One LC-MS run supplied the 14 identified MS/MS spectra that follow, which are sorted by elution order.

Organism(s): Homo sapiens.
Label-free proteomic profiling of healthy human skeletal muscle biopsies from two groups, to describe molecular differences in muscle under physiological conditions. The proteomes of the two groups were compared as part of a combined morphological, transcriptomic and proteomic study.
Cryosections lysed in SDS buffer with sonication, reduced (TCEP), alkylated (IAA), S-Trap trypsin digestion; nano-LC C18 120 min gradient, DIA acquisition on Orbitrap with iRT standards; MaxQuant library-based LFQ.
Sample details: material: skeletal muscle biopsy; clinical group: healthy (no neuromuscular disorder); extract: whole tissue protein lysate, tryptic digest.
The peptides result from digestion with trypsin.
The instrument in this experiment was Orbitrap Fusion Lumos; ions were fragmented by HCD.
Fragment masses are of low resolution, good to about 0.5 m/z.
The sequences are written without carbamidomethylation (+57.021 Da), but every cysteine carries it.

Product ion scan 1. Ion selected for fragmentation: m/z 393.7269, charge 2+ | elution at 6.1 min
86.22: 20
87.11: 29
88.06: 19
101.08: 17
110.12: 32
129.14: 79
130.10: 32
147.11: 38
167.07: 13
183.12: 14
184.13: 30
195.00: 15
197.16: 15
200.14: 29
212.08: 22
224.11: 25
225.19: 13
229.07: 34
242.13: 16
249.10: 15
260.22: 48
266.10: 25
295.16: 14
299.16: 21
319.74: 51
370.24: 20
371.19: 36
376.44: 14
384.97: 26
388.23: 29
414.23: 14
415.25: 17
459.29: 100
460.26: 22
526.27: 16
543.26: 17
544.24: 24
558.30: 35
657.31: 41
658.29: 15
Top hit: NNVAQLK (confidence 99%)
Fragment ions:
86.22: 20 = immonium L/I
87.11: 29 = a1+
88.06: 19 = ?
101.08: 17 = ?
110.12: 32 = ?
129.14: 79 = y1-H2O+
130.10: 32 = ?
147.11: 38 = y1+
167.07: 13 = ?
183.12: 14 = ?
184.13: 30 = ?
195.00: 15 = ?
197.16: 15 = ?
200.14: 29 = ?
212.08: 22 = b2-NH3+
224.11: 25 = ?
225.19: 13 = ?
229.07: 34 = b2+
242.13: 16 = y2-H2O+
249.10: 15 = ?
260.22: 48 = y2+
266.10: 25 = ?
295.16: 14 = ?
299.16: 21 = ?
319.74: 51 = ?
370.24: 20 = y3-H2O+
371.19: 36 = y3-NH3+ or a4+
376.44: 14 = ?
384.97: 26 = precursor-H2O++
388.23: 29 = y3+
414.23: 14 = ?
415.25: 17 = ?
459.29: 100 = y4+
460.26: 22 = y4+ isotope
526.27: 16 = ?
543.26: 17 = ?
544.24: 24 = ?
558.30: 35 = y5+
657.31: 41 = ?
658.29: 15 = ?

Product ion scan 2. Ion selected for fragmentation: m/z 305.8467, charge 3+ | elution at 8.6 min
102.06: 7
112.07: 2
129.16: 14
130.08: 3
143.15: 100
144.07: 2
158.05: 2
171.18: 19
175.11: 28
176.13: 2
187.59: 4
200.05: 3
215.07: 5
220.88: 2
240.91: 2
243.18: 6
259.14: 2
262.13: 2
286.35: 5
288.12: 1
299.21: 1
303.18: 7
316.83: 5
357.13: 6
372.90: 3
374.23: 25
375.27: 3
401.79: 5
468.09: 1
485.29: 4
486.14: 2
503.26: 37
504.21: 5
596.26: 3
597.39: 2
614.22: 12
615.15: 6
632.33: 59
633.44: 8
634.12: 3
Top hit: LGLEEAKR (confidence 99%)
Fragment ions:
102.06: 7 = ?
112.07: 2 = ?
129.16: 14 = ?
130.08: 3 = ?
143.15: 100 = a2+
144.07: 2 = ?
158.05: 2 = ?
171.18: 19 = b2+
175.11: 28 = y1+
176.13: 2 = ?
187.59: 4 = y3++
200.05: 3 = ?
215.07: 5 = ?
220.88: 2 = ?
240.91: 2 = ?
243.18: 6 = ?
259.14: 2 = ?
262.13: 2 = ?
286.35: 5 = ?
288.12: 1 = ?
299.21: 1 = ?
303.18: 7 = y2+
316.83: 5 = y5++
357.13: 6 = ?
372.90: 3 = ?
374.23: 25 = y3+
375.27: 3 = y3+ isotope
401.79: 5 = y7++
468.09: 1 = ?
485.29: 4 = y4-H2O+
486.14: 2 = y4-H2O+ isotope
503.26: 37 = y4+
504.21: 5 = y4+ isotope
596.26: 3 = ?
597.39: 2 = ?
614.22: 12 = y5-H2O+
615.15: 6 = y5-H2O+ isotope
632.33: 59 = y5+
633.44: 8 = y5+ isotope
634.12: 3 = ?

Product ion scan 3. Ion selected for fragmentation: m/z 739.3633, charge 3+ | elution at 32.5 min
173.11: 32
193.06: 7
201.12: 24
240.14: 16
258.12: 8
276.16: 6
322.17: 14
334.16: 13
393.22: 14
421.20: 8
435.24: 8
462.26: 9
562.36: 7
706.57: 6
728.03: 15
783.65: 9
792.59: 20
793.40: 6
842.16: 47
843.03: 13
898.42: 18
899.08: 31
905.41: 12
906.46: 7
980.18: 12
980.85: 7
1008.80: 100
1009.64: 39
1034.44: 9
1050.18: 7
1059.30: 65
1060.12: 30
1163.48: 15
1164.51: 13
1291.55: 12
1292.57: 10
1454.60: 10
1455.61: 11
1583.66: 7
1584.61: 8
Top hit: VTGYIVEYKEEGKEEWEK (confidence 99%)
Fragment ions:
173.11: 32 = a2+
193.06: 7 = ?
201.12: 24 = b2+
240.14: 16 = b3-H2O+
258.12: 8 = ?
276.16: 6 = y2+
322.17: 14 = ?
334.16: 13 = ?
393.22: 14 = a4+
421.20: 8 = b4+
435.24: 8 = ?
462.26: 9 = y3+
562.36: 7 = ?
706.57: 6 = y17+++
728.03: 15 = y11++
783.65: 9 = y12-H2O++ or y12-NH3++
792.59: 20 = y12++
793.40: 6 = ?
842.16: 47 = y13++
843.03: 13 = ?
898.42: 18 = y14++
899.08: 31 = ?
905.41: 12 = y7+
906.46: 7 = y7+ isotope
980.18: 12 = y15++
980.85: 7 = ?
1008.80: 100 = y16++
1009.64: 39 = ?
1034.44: 9 = y8+
1050.18: 7 = y17-H2O++
1059.30: 65 = y17++
1060.12: 30 = ?
1163.48: 15 = y9+
1164.51: 13 = y9+ isotope
1291.55: 12 = y10+
1292.57: 10 = y10+ isotope
1454.60: 10 = y11+
1455.61: 11 = y11+ isotope
1583.66: 7 = y12+
1584.61: 8 = y12+ isotope

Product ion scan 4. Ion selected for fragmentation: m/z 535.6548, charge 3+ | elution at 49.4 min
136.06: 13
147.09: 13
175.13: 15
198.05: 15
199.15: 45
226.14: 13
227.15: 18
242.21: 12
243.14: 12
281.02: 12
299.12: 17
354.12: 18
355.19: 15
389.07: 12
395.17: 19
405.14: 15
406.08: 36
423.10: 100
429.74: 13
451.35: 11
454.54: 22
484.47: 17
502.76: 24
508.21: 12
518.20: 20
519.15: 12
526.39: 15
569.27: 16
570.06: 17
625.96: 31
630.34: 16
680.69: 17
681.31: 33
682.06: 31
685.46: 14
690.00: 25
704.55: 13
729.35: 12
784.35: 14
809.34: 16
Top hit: LIQLGITHVVNAAAGK (confidence 90%)
Fragment ions:
136.06: 13 = ?
147.09: 13 = y1+
175.13: 15 = ?
198.05: 15 = ?
199.15: 45 = a2+
226.14: 13 = ?
227.15: 18 = b2+
242.21: 12 = ?
243.14: 12 = ?
281.02: 12 = ?
299.12: 17 = ?
354.12: 18 = ?
355.19: 15 = ?
389.07: 12 = ?
395.17: 19 = ?
405.14: 15 = ?
406.08: 36 = ?
423.10: 100 = ?
429.74: 13 = ?
451.35: 11 = b4-NH3+
454.54: 22 = ?
484.47: 17 = y10++
502.76: 24 = ?
508.21: 12 = b5-NH3+
518.20: 20 = ?
519.15: 12 = ?
526.39: 15 = ?
569.27: 16 = y12++
570.06: 17 = ?
625.96: 31 = y13++
630.34: 16 = y7+
680.69: 17 = ?
681.31: 33 = ?
682.06: 31 = ?
685.46: 14 = ?
690.00: 25 = y14++
704.55: 13 = ?
729.35: 12 = y8+
784.35: 14 = ?
809.34: 16 = ?

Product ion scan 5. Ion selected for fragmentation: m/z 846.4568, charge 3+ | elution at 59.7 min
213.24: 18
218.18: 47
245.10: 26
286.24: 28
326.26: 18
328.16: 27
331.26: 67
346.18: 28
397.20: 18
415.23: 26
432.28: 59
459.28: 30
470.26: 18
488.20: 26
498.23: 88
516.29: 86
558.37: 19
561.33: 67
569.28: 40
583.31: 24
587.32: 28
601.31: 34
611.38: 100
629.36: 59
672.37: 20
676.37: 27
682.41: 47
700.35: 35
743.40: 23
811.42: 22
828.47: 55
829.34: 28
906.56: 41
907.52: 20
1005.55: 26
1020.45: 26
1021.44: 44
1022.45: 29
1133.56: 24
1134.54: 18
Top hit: VGNEYVTKGQTVQQVYNAVGALAK (confidence 90%)
Fragment ions:
213.24: 18 = ?
218.18: 47 = y2+
245.10: 26 = ?
286.24: 28 = ?
326.26: 18 = ?
328.16: 27 = ?
331.26: 67 = y3+
346.18: 28 = ?
397.20: 18 = ?
415.23: 26 = ?
432.28: 59 = ?
459.28: 30 = y5+
470.26: 18 = ?
488.20: 26 = ?
498.23: 88 = ?
516.29: 86 = ?
558.37: 19 = y6+
561.33: 67 = ?
569.28: 40 = ?
583.31: 24 = ?
587.32: 28 = ?
601.31: 34 = ?
611.38: 100 = y7-H2O+
629.36: 59 = y7+
672.37: 20 = ?
676.37: 27 = ?
682.41: 47 = ?
700.35: 35 = ?
743.40: 23 = y8+
811.42: 22 = ?
828.47: 55 = ?
829.34: 28 = ?
906.56: 41 = y9+
907.52: 20 = y9+ isotope
1005.55: 26 = y10+
1020.45: 26 = ?
1021.44: 44 = ?
1022.45: 29 = ?
1133.56: 24 = y11+
1134.54: 18 = y11+ isotope

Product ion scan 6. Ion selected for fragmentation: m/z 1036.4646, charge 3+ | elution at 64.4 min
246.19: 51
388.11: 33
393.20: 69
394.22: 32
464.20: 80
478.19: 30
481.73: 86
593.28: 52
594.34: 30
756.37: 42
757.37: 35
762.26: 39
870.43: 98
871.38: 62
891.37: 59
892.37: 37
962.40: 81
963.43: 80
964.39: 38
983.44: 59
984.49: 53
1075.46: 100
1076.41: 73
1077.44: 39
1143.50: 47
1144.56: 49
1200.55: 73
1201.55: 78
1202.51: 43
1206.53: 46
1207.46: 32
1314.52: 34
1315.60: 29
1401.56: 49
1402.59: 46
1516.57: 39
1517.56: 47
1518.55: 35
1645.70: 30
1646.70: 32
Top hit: M[Oxidation]KEEEVEALMAGQEDSNGCINYEAFVK (confidence 99%)
Fragment ions:
246.19: 51 = y2+
388.11: 33 = b3-NH3+
393.20: 69 = y3+
394.22: 32 = ?
464.20: 80 = y4+
478.19: 30 = ?
481.73: 86 = b8++
593.28: 52 = y5+
594.34: 30 = ?
756.37: 42 = y6+
757.37: 35 = ?
762.26: 39 = b6+
870.43: 98 = y7+
871.38: 62 = y7+ isotope
891.37: 59 = b7+
892.37: 37 = b7+ isotope
962.40: 81 = b8+
963.43: 80 = ?
964.39: 38 = ?
983.44: 59 = y8+
984.49: 53 = ?
1075.46: 100 = b9+
1076.41: 73 = b9+ isotope
1077.44: 39 = ?
1143.50: 47 = y9+
1144.56: 49 = ?
1200.55: 73 = y10+
1201.55: 78 = ?
1202.51: 43 = ?
1206.53: 46 = b10+
1207.46: 32 = b10+ isotope
1314.52: 34 = y11+
1315.60: 29 = y11+ isotope
1401.56: 49 = y12+
1402.59: 46 = y12+ isotope
1516.57: 39 = y13+
1517.56: 47 = ?
1518.55: 35 = ?
1645.70: 30 = y14+
1646.70: 32 = y14+ isotope

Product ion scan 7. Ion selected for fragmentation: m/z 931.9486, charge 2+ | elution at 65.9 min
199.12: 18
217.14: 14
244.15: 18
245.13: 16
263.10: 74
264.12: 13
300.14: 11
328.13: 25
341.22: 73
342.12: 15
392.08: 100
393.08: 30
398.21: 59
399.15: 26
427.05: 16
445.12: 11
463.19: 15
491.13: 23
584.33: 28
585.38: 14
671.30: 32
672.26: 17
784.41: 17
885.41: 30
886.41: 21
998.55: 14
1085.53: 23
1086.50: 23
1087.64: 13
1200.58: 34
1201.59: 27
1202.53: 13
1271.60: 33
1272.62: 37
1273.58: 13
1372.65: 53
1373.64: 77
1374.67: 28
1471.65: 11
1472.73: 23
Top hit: M[Oxidation]DEVTADSITLSWGPPK (confidence 99%)
Fragment ions:
199.12: 18 = ?
217.14: 14 = ?
244.15: 18 = y2+
245.13: 16 = ?
263.10: 74 = b2+
264.12: 13 = ?
300.14: 11 = ?
328.13: 25 = ?
341.22: 73 = y3+
342.12: 15 = ?
392.08: 100 = b3+
393.08: 30 = b3+ isotope
398.21: 59 = y4+
399.15: 26 = ?
427.05: 16 = ?
445.12: 11 = ?
463.19: 15 = a4+
491.13: 23 = b4+
584.33: 28 = y5+
585.38: 14 = y5+ isotope
671.30: 32 = y6+
672.26: 17 = y6+ isotope
784.41: 17 = y7+
885.41: 30 = y8+
886.41: 21 = y8+ isotope
998.55: 14 = y9+
1085.53: 23 = y10+
1086.50: 23 = ?
1087.64: 13 = ?
1200.58: 34 = y11+
1201.59: 27 = y11+ isotope
1202.53: 13 = ?
1271.60: 33 = y12+
1272.62: 37 = ?
1273.58: 13 = ?
1372.65: 53 = y13+
1373.64: 77 = ?
1374.67: 28 = ?
1471.65: 11 = y14+
1472.73: 23 = ?

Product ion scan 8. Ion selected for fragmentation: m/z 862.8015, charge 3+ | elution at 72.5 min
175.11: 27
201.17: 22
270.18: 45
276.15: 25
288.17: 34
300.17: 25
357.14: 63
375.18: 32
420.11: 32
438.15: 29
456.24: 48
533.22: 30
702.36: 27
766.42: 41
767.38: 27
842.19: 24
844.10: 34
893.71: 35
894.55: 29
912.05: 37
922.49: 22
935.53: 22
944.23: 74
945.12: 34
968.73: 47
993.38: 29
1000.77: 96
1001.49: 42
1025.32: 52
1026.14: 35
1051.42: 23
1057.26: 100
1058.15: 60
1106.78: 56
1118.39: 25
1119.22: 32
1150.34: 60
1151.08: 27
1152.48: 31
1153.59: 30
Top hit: SSISVILTVEAVEHQVKPM[Oxidation]FVEK (confidence 99%)
Fragment ions:
175.11: 27 = b2+
201.17: 22 = ?
270.18: 45 = b3-H2O+
276.15: 25 = y2+
288.17: 34 = b3+
300.17: 25 = ?
357.14: 63 = b4-H2O+ or y3-H2O+
375.18: 32 = y3+ or b4+
420.11: 32 = ?
438.15: 29 = ?
456.24: 48 = b5-H2O+
533.22: 30 = ?
702.36: 27 = ?
766.42: 41 = y6+
767.38: 27 = ?
842.19: 24 = ?
844.10: 34 = y14++
893.71: 35 = y15++
894.55: 29 = ?
912.05: 37 = ?
922.49: 22 = ?
935.53: 22 = ?
944.23: 74 = y16++
945.12: 34 = ?
968.73: 47 = ?
993.38: 29 = y8+
1000.77: 96 = y17++
1001.49: 42 = ?
1025.32: 52 = ?
1026.14: 35 = ?
1051.42: 23 = ?
1057.26: 100 = y18++
1058.15: 60 = ?
1106.78: 56 = y19++ or b20++
1118.39: 25 = ?
1119.22: 32 = ?
1150.34: 60 = y20++
1151.08: 27 = ?
1152.48: 31 = ?
1153.59: 30 = ?

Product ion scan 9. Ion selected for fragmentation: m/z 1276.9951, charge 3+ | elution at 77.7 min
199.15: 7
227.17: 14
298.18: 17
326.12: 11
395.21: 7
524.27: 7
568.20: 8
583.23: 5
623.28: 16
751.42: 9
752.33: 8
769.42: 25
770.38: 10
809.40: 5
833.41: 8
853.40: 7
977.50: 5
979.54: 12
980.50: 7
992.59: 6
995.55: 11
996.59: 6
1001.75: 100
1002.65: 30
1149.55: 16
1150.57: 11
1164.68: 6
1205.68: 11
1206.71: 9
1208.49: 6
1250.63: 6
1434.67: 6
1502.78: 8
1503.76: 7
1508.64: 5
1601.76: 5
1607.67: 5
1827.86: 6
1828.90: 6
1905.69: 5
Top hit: IIPEKEVSVPIPAEPEVPPAEVEETPEEIIYEEK (confidence 90%)
Fragment ions:
199.15: 7 = a2+
227.17: 14 = b2+
298.18: 17 = ?
326.12: 11 = ?
395.21: 7 = ?
524.27: 7 = ?
568.20: 8 = y4+
583.23: 5 = ?
623.28: 16 = ?
751.42: 9 = ?
752.33: 8 = ?
769.42: 25 = ?
770.38: 10 = ?
809.40: 5 = b7+
833.41: 8 = ?
853.40: 7 = ?
977.50: 5 = b9-H2O+
979.54: 12 = ?
980.50: 7 = ?
992.59: 6 = y17-H2O++
995.55: 11 = b9+
996.59: 6 = b9+ isotope
1001.75: 100 = y17++
1002.65: 30 = ?
1149.55: 16 = y9+
1150.57: 11 = y9+ isotope
1164.68: 6 = ?
1205.68: 11 = b11+
1206.71: 9 = b11+ isotope
1208.49: 6 = ?
1250.63: 6 = y10+
1434.67: 6 = ?
1502.78: 8 = b14+
1503.76: 7 = b14+ isotope
1508.64: 5 = y12+
1601.76: 5 = ?
1607.67: 5 = y13+
1827.86: 6 = b17+
1828.90: 6 = b17+ isotope
1905.69: 5 = ?

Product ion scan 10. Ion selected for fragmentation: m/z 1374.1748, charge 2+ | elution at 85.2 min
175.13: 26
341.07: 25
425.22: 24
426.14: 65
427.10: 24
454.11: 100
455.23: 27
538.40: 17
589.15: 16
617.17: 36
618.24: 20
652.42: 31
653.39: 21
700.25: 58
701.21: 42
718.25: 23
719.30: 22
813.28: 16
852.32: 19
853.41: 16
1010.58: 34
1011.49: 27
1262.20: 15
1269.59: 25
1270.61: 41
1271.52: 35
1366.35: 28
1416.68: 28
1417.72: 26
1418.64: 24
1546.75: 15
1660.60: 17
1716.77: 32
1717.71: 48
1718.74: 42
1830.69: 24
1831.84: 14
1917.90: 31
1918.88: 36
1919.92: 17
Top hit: [Gln->pyro-Glu]-QDGGLYTLSLGNEFGSDSATVNIHIR (confidence 90%)
Fragment ions:
175.13: 26 = y1+
341.07: 25 = b4+
425.22: 24 = y3+
426.14: 65 = a5+
427.10: 24 = ?
454.11: 100 = b5+
455.23: 27 = b5+ isotope
538.40: 17 = y4+
589.15: 16 = a6+
617.17: 36 = b6+
618.24: 20 = ?
652.42: 31 = y5+
653.39: 21 = ?
700.25: 58 = b7-H2O+
701.21: 42 = ?
718.25: 23 = b7+
719.30: 22 = ?
813.28: 16 = b8-H2O+
852.32: 19 = y7+
853.41: 16 = ?
1010.58: 34 = y9+
1011.49: 27 = y9+ isotope
1262.20: 15 = ?
1269.59: 25 = y12+
1270.61: 41 = ?
1271.52: 35 = ?
1366.35: 28 = ?
1416.68: 28 = y13+
1417.72: 26 = y13+ isotope
1418.64: 24 = ?
1546.75: 15 = ?
1660.60: 17 = ?
1716.77: 32 = y16+
1717.71: 48 = ?
1718.74: 42 = ?
1830.69: 24 = ?
1831.84: 14 = ?
1917.90: 31 = ?
1918.88: 36 = ?
1919.92: 17 = ?

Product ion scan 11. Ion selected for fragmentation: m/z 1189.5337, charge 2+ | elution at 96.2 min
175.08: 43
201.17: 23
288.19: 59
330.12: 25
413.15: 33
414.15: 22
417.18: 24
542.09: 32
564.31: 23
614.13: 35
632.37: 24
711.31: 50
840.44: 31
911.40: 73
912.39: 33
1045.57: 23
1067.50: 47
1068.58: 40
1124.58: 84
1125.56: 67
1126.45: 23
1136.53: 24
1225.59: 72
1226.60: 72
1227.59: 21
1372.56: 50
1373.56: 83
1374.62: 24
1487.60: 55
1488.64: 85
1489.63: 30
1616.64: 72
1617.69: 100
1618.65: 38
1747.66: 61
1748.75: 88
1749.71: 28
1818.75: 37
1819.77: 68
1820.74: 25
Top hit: GGNTTEAMEDFTGGVAEFFEIR (confidence 99%)
Fragment ions:
175.08: 43 = y1+
201.17: 23 = a3+
288.19: 59 = y2+
330.12: 25 = b4+
413.15: 33 = b5-H2O+
414.15: 22 = ?
417.18: 24 = y3+
542.09: 32 = b6-H2O+
564.31: 23 = y4+
614.13: 35 = b7-NH3+
632.37: 24 = ?
711.31: 50 = y5+
840.44: 31 = y6+
911.40: 73 = y7+
912.39: 33 = y7+ isotope
1045.57: 23 = ?
1067.50: 47 = y9+
1068.58: 40 = y9+ isotope
1124.58: 84 = y10+
1125.56: 67 = y10+ isotope
1126.45: 23 = ?
1136.53: 24 = ?
1225.59: 72 = y11+
1226.60: 72 = ?
1227.59: 21 = ?
1372.56: 50 = y12+
1373.56: 83 = ?
1374.62: 24 = ?
1487.60: 55 = y13+
1488.64: 85 = ?
1489.63: 30 = ?
1616.64: 72 = y14+
1617.69: 100 = ?
1618.65: 38 = ?
1747.66: 61 = y15+
1748.75: 88 = ?
1749.71: 28 = ?
1818.75: 37 = y16+
1819.77: 68 = ?
1820.74: 25 = ?

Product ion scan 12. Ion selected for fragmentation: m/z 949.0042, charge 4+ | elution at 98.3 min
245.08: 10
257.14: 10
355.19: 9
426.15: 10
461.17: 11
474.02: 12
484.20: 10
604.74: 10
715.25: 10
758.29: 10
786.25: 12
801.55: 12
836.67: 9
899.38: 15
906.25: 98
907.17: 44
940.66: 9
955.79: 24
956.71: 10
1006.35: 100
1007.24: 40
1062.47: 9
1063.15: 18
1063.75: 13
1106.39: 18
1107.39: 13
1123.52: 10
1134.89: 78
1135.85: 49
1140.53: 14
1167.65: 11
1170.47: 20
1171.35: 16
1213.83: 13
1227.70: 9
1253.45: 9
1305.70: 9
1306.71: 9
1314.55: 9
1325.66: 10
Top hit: EDVGTYELCVSNSAGSITVPITIIVLDRPGPPGPIR (confidence 90%)
Fragment ions:
245.08: 10 = b2+
257.14: 10 = ?
355.19: 9 = ?
426.15: 10 = ?
461.17: 11 = ?
474.02: 12 = y9++
484.20: 10 = b5-H2O+
604.74: 10 = ?
715.25: 10 = ?
758.29: 10 = ?
786.25: 12 = ?
801.55: 12 = ?
836.67: 9 = ?
899.38: 15 = ?
906.25: 98 = y17++
907.17: 44 = ?
940.66: 9 = ?
955.79: 24 = y18++
956.71: 10 = ?
1006.35: 100 = y19++
1007.24: 40 = ?
1062.47: 9 = ?
1063.15: 18 = y20++
1063.75: 13 = ?
1106.39: 18 = y21++
1107.39: 13 = ?
1123.52: 10 = ?
1134.89: 78 = y22++
1135.85: 49 = ?
1140.53: 14 = ?
1167.65: 11 = ?
1170.47: 20 = y23++
1171.35: 16 = ?
1213.83: 13 = y24++
1227.70: 9 = ?
1253.45: 9 = b11+
1305.70: 9 = ?
1306.71: 9 = ?
1314.55: 9 = y26++
1325.66: 10 = ?

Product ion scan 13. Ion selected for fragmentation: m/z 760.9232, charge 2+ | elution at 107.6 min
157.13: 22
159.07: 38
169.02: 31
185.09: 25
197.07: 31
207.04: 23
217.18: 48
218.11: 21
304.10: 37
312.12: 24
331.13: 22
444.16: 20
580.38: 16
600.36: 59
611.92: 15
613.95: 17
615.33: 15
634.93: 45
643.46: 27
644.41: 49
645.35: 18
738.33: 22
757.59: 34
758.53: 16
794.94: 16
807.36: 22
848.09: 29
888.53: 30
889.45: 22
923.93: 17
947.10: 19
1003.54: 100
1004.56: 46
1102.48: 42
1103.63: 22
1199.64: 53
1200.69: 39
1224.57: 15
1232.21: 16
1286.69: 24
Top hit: FSSPVDMLSILLAK (confidence 99%)
Fragment ions:
157.13: 22 = ?
159.07: 38 = ?
169.02: 31 = ?
185.09: 25 = ?
197.07: 31 = ?
207.04: 23 = a2+
217.18: 48 = ?
218.11: 21 = y2+
304.10: 37 = b3-H2O+
312.12: 24 = ?
331.13: 22 = y3+
444.16: 20 = y4+
580.38: 16 = ?
600.36: 59 = y11++
611.92: 15 = ?
613.95: 17 = ?
615.33: 15 = b6-H2O+
634.93: 45 = y12-H2O++
643.46: 27 = ?
644.41: 49 = y6+
645.35: 18 = y6+ isotope
738.33: 22 = ?
757.59: 34 = y7+
758.53: 16 = y7+ isotope
794.94: 16 = ?
807.36: 22 = ?
848.09: 29 = ?
888.53: 30 = y8+
889.45: 22 = ?
923.93: 17 = ?
947.10: 19 = ?
1003.54: 100 = y9+
1004.56: 46 = y9+ isotope
1102.48: 42 = y10+
1103.63: 22 = y10+ isotope
1199.64: 53 = y11+
1200.69: 39 = y11+ isotope
1224.57: 15 = ?
1232.21: 16 = ?
1286.69: 24 = y12+

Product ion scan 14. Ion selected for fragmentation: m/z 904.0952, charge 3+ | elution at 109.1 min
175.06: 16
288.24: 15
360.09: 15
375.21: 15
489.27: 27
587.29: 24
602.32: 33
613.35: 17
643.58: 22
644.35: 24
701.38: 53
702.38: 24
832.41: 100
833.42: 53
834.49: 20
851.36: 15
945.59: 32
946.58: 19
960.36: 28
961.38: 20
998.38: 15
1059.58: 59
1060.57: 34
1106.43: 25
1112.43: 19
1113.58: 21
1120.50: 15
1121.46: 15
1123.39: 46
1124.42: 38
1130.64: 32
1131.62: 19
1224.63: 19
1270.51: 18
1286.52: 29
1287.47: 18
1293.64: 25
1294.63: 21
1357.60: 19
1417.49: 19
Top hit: NPSYTYYAYYMYANIMVLNSLR (confidence 99%)
Fragment ions:
175.06: 16 = y1+
288.24: 15 = y2+
360.09: 15 = ?
375.21: 15 = y3+
489.27: 27 = y4+
587.29: 24 = ?
602.32: 33 = y5+
613.35: 17 = ?
643.58: 22 = ?
644.35: 24 = ?
701.38: 53 = y6+
702.38: 24 = y6+ isotope
832.41: 100 = y7+
833.42: 53 = y7+ isotope
834.49: 20 = ?
851.36: 15 = ?
945.59: 32 = y8+
946.58: 19 = y8+ isotope
960.36: 28 = b8+
961.38: 20 = b8+ isotope
998.38: 15 = ?
1059.58: 59 = y9+
1060.57: 34 = y9+ isotope
1106.43: 25 = b9-NH3+
1112.43: 19 = ?
1113.58: 21 = y10-NH3+
1120.50: 15 = ?
1121.46: 15 = ?
1123.39: 46 = b9+
1124.42: 38 = b9+ isotope
1130.64: 32 = y10+
1131.62: 19 = y10+ isotope
1224.63: 19 = ?
1270.51: 18 = ?
1286.52: 29 = b10+
1287.47: 18 = b10+ isotope
1293.64: 25 = y11+
1294.63: 21 = y11+ isotope
1357.60: 19 = ?
1417.49: 19 = b11+